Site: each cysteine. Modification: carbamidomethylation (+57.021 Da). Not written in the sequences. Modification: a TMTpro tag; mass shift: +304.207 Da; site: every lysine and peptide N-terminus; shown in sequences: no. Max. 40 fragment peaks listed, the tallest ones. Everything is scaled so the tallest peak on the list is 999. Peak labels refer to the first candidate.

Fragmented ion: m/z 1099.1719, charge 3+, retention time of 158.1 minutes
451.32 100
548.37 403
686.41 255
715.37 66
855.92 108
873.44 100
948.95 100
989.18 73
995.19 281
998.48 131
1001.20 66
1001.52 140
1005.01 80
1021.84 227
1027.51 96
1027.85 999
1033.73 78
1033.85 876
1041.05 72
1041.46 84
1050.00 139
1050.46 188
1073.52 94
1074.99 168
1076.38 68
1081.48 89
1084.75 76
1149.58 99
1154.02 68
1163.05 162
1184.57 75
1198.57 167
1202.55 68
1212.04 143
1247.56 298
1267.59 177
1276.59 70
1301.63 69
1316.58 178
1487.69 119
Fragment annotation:
m/z 451.32: y(1)
m/z 548.37: y(2)
m/z 715.37: y(3)
m/z 855.92: b(10)-H3PO4++
m/z 873.44: y(5)
m/z 948.95: b(12)-H3PO4++
m/z 998.48: b(13)-H3PO4++
m/z 1073.52: y(7)
m/z 1163.05: b(16)-H3PO4++
m/z 1198.57: b(17)-H3PO4++
m/z 1202.55: y(8)
m/z 1212.04: b(16)++
m/z 1247.56: b(17)++
m/z 1301.63: y(9)
m/z 1487.69: y(11)
Interpretation: SS[Phospho]KAS[Phospho]LGS[Phospho]LEGEVEAEASS[Phospho]PK [outside chance]; else S[Phospho]SKAS[Phospho]LGS[Phospho]LEGEVEAEASS[Phospho]PK [outside chance]; else S[Phospho]S[Phospho]KAS[Phospho]LGSLEGEVEAEASS[Phospho]PK [outside chance]; else S[Phospho]S[Phospho]KASLGS[Phospho]LEGEVEAEASS[Phospho]PK [outside chance]

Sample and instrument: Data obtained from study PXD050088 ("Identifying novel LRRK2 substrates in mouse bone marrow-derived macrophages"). Sample source (organism): Mus musculus. Experimental condition: material: bone marrow-derived macrophages. Proteins were proteolysed with trypsin. MS/MS on Orbitrap Eclipse, fragmentation by CID.